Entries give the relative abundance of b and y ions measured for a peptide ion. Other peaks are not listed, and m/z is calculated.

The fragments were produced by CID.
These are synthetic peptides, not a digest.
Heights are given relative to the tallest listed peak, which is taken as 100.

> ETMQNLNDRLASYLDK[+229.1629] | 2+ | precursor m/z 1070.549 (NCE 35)
```
376.2757(16) <y(1)+>
490.1966(14) <b(4)+>
491.3027(5) <y(2)+>
597.8558(1) <y(8)++>
604.2396(3) <b(5)+>
655.3693(1) <y(9)++>
687.3275(2) <b(12)++>
712.3907(3) <y(10)++>
717.3236(10) <b(6)+>
767.4501(2) <y(4)+>
768.8592(2) <b(13)++>
768.9328(2) <y(11)++>
825.9543(3) <y(12)++>
831.3665(1) <b(7)+>
854.4821(3) <y(5)+>
882.9147(21) <b(15)++>
889.9836(5) <y(13)++>
925.5192(17) <y(6)+>
946.3935(2) <b(8)+>
955.5038(5) <y(14)++>
1006.0276(7) <y(15)++>
1038.6033(100) <y(7)+>
1194.7043(2) <y(8)+>
1286.6157(1) <b(11)+>
1309.7313(1) <y(9)+>
1423.7743(16) <y(10)+>
1536.7111(2) <b(13)+>
1649.7952(10) <b(14)+>
1650.9012(20) <y(12)+>
1764.8221(5) <b(15)+>
1910.0004(3) <y(14)+>
```

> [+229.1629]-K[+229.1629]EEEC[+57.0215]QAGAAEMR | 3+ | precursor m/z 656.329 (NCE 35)
```
253.6232(1) <y(4)++>
289.1418(4) <y(5)++>
294.2177(3) <b(1)++>
306.1594(31) <y(2)+>
358.7390(32) <b(2)++>
417.2003(1) <y(8)++>
423.2603(26) <b(3)++>
435.2020(4) <y(3)+>
487.7816(33) <b(4)++>
497.2157(2) <y(9)++>
506.2391(10) <y(4)+>
561.7369(5) <y(10)++>
567.7969(37) <b(5)++>
577.2762(15) <y(5)+>
587.4281(3) <b(1)+>
626.2582(25) <y(11)++>
631.8262(66) <b(6)++>
634.2977(62) <y(6)+>
667.3447(32) <b(7)++>
690.7795(4) <y(12)++>
695.8555(46) <b(8)++>
705.3348(34) <y(7)+>
716.4707(2) <b(2)+>
731.3740(55) <b(9)++>
766.8926(53) <b(10)++>
831.4139(100) <b(11)++>
833.3934(15) <y(8)+>
845.5133(5) <b(3)+>
896.9341(36) <b(12)++>
974.5559(5) <b(4)+>
993.4241(19) <y(9)+>
1122.4667(7) <y(10)+>
1134.5865(2) <b(5)+>
1251.5093(6) <y(11)+>
1262.6451(1) <b(6)+>
1380.5519(1) <y(12)+>
```

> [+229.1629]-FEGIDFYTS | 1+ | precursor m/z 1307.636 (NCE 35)
```
377.2386(1) <b(1)+>
506.2812(9) <b(2)+>
563.3027(6) <b(3)+>
676.3867(10) <b(4)+>
791.4137(100) <b(5)+>
938.4821(42) <b(6)+>
1101.5454(61) <b(7)+>
1202.5931(50) <b(8)+>
```

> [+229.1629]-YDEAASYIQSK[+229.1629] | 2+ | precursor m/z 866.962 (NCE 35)
```
376.2757(30) <y(1)+>
393.2336(18) <b(1)+>
463.3078(40) <y(2)+>
508.2605(100) <b(2)+>
591.3663(51) <y(3)+>
637.3031(51) <b(3)+>
704.4504(40) <y(4)+>
708.3402(45) <b(4)+>
779.3773(55) <b(5)+>
954.5458(46) <y(6)+>
1025.5829(36) <y(7)+>
1029.4727(24) <b(7)+>
1096.6200(41) <y(8)+>
1142.5568(33) <b(8)+>
1225.6626(61) <y(9)+>
1270.6154(23) <b(9)+>
1340.6896(25) <y(10)+>
1357.6473(14) <b(10)+>
```

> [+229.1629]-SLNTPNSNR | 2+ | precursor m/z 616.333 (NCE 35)
```
175.1190(8) <y(1)+>
289.1619(15) <y(2)+>
317.2022(37) <b(1)+>
344.6723(1) <y(6)++>
376.1939(10) <y(3)+>
401.6937(2) <y(7)++>
430.2863(34) <b(2)+>
458.2358(3) <y(8)++>
490.2368(3) <y(4)+>
544.3292(71) <b(3)+>
587.2896(58) <y(5)+>
645.3769(100) <b(4)+>
688.3373(28) <y(6)+>
742.4297(3) <b(5)+>
802.3802(49) <y(7)+>
856.4726(31) <b(6)+>
915.4643(43) <y(8)+>
943.5046(18) <b(7)+>
1057.5476(52) <b(8)+>
```

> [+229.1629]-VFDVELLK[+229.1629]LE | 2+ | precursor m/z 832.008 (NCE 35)
```
329.2386(16) <b(1)+>
422.7889(1) <y(5)++>
476.3070(10) <b(2)+>
591.3340(86) <b(3)+>
594.3578(3) <y(8)++>
618.4024(20) <y(3)+>
690.4024(14) <b(4)+>
701.9391(98) <b(8)++>
731.4865(21) <y(4)+>
758.4812(100) <b(9)++>
819.4450(19) <b(5)+>
844.5705(18) <y(5)+>
932.5291(23) <b(6)+>
973.6131(20) <y(6)+>
1045.6132(21) <b(7)+>
1072.6815(71) <y(7)+>
1187.7085(15) <y(8)+>
1334.7769(31) <y(9)+>
```

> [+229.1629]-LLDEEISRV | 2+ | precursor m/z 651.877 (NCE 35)
```
343.2543(15) <b(1)+>
361.2194(2) <y(3)+>
456.3383(11) <b(2)+>
474.3035(24) <y(4)+>
571.3653(100) <b(3)+>
593.3375(48) <b(8)++>
603.3461(54) <y(5)+>
700.4079(17) <b(4)+>
732.3887(79) <y(6)+>
829.4504(37) <b(5)+>
847.4156(11) <y(7)+>
942.5345(15) <b(6)+>
960.4996(18) <y(8)+>
1029.5665(7) <b(7)+>
```

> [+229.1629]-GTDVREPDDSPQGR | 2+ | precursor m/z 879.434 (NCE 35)
```
457.2518(3) <y(4)+>
503.2663(29) <b(3)+>
544.2838(100) <y(5)+>
602.3347(1) <b(4)+>
607.7961(3) <b(9)++>
628.3049(27) <y(11)++>
659.3107(34) <y(6)+>
685.8184(1) <y(12)++>
758.4358(5) <b(5)+>
792.3786(4) <b(13)++>
871.3904(9) <y(8)+>
887.4784(4) <b(6)+>
1000.4330(3) <y(9)+>
1099.5581(37) <b(8)+>
1214.5851(86) <b(9)+>
1255.6025(19) <y(11)+>
1301.6171(2) <b(10)+>
1583.7499(2) <b(13)+>
```

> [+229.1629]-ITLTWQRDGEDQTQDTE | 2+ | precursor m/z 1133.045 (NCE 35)
```
343.2543(3) <b(1)+>
444.3019(4) <b(2)+>
492.1936(2) <y(4)+>
557.3860(8) <b(3)+>
593.2413(2) <y(5)+>
622.3535(17) <b(8)++>
658.4337(11) <b(4)+>
715.3855(4) <b(10)++>
721.2999(3) <y(6)+>
772.8990(38) <b(11)++>
804.3320(2) <y(13)++>
836.3268(6) <y(7)+>
844.5130(4) <b(5)+>
887.4521(6) <b(13)++>
951.4814(12) <b(14)++>
961.9218(1) <y(16)++>
965.3694(2) <y(8)+>
972.5716(8) <b(6)+>
1008.9949(100) <b(15)++>
1022.3909(13) <y(9)+>
1059.5187(16) <b(16)++>
1243.6996(74) <b(8)+>
1293.5189(5) <y(11)+>
1300.7211(2) <b(9)+>
1421.5775(2) <y(12)+>
1429.7637(5) <b(10)+>
1544.7906(17) <b(11)+>
1607.6569(6) <y(13)+>
1672.8492(2) <b(12)+>
1708.7045(5) <y(14)+>
1821.7886(2) <y(15)+>
1922.8363(5) <y(16)+>
```

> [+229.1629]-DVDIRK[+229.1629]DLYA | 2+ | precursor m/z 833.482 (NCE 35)
```
345.1971(8) <b(1)+>
414.7425(2) <b(5)++>
444.2656(4) <b(2)+>
554.3398(96) <y(7)++>
559.2925(56) <b(3)+>
593.3714(5) <b(6)++>
611.8533(1) <y(8)++>
650.8849(100) <b(7)++>
661.3875(73) <y(9)++>
672.3766(3) <b(4)+>
707.4269(39) <b(8)++>
788.9586(53) <b(9)++>
838.4872(3) <y(5)+>
994.5883(2) <y(6)+>
1107.6724(40) <y(7)+>
1222.6993(3) <y(8)+>
1321.7677(3) <y(9)+>
```

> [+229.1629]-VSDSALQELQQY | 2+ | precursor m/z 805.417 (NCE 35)
```
310.1397(21) <y(2)+>
329.2386(7) <b(1)+>
416.2707(1) <b(2)+>
438.1983(21) <y(3)+>
531.2976(12) <b(3)+>
551.2824(12) <y(4)+>
618.3297(7) <b(4)+>
680.3250(19) <y(5)+>
689.3668(42) <b(5)+>
921.4677(14) <y(7)+>
930.5094(51) <b(7)+>
992.5048(3) <y(8)+>
1059.5520(51) <b(8)+>
1079.5367(4) <y(9)+>
1172.6360(100) <b(9)+>
1194.5637(3) <y(10)+>
1281.5957(8) <y(11)+>
1300.6946(76) <b(10)+>
```

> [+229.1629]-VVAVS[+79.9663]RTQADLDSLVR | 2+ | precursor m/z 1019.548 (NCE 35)
```
329.2386(5) <b(1)+>
387.2714(2) <y(3)+>
428.3070(11) <b(2)+>
444.7429(2) <y(8)++>
474.3035(100) <y(4)+>
499.3441(14) <b(3)+>
508.7722(3) <y(9)++>
559.2960(3) <y(10)++>
575.8128(5) <b(8)++>
589.3304(10) <y(5)+>
598.4125(12) <b(4)+>
611.3314(3) <b(9)++>
637.3466(3) <y(11)++>
668.8448(10) <b(10)++>
702.4145(86) <y(6)+>
720.8458(6) <y(12)++>
725.3868(8) <b(11)++>
765.4109(11) <b(5)+>
770.3799(8) <y(13)++>
782.9003(15) <b(12)++>
805.8985(19) <y(14)++>
817.4414(19) <y(7)+>
826.4163(8) <b(13)++>
855.4327(24) <y(15)++>
882.9584(9) <b(14)++>
888.4785(24) <y(8)+>
921.5120(37) <b(6)+>
932.4926(21) <b(15)++>
1022.5597(3) <b(7)+>
1117.5848(16) <y(10)+>
1150.6183(13) <b(8)+>
1221.6554(12) <b(9)+>
1273.6859(23) <y(11)+>
1336.6824(43) <b(10)+>
1440.6842(10) <y(12)+>
1449.7664(11) <b(11)+>
1539.7527(3) <y(13)+>
1564.7933(37) <b(12)+>
1610.7898(7) <y(14)+>
1651.8254(2) <b(13)+>
1709.8582(3) <y(15)+>
1764.9094(4) <b(14)+>
1863.9779(13) <b(15)+>
```

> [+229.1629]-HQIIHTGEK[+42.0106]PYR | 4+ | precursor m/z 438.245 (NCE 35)
```
175.1190(32) <y(1)+>
184.1182(7) <b(1)++>
218.1212(20) <y(3)++>
248.1475(24) <b(2)++>
286.8431(2) <b(5)+++>
303.1739(15) <y(4)++>
304.6895(8) <b(3)++>
320.5257(7) <b(6)+++>
338.1823(11) <y(2)+>
339.5328(12) <b(7)+++>
361.2315(4) <b(4)++>
367.2291(46) <b(1)+>
381.5366(1) <y(9)+++>
382.5470(23) <b(8)+++>
396.2060(3) <y(6)++>
419.2313(17) <y(10)+++>
429.7610(100) <b(5)++>
435.2350(3) <y(3)+>
446.7298(5) <y(7)++>
461.9175(8) <y(11)+++>
471.5998(6) <b(10)+++>
480.2849(8) <b(6)++>
495.2877(9) <b(2)+>
508.7956(5) <b(7)++>
515.2593(6) <y(8)++>
525.9542(8) <b(11)+++>
571.8013(15) <y(9)++>
573.3169(68) <b(8)++>
605.3406(11) <y(4)+>
608.3718(5) <b(3)+>
628.3433(14) <y(10)++>
658.3696(22) <b(9)++>
692.3726(3) <y(11)++>
721.4558(9) <b(4)+>
734.3832(4) <y(5)+>
791.4046(3) <y(6)+>
892.4523(2) <y(7)+>
```

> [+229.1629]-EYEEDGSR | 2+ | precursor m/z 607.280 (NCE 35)
```
175.1190(3) <y(1)+>
319.1725(64) <y(3)+>
359.2128(9) <b(1)+>
434.1994(13) <y(4)+>
522.2761(4) <b(2)+>
563.2420(12) <y(5)+>
651.3187(14) <b(3)+>
692.2845(2) <y(6)+>
780.3613(22) <b(4)+>
855.3479(8) <y(7)+>
895.3882(100) <b(5)+>
952.4097(5) <b(6)+>
1039.4418(5) <b(7)+>
```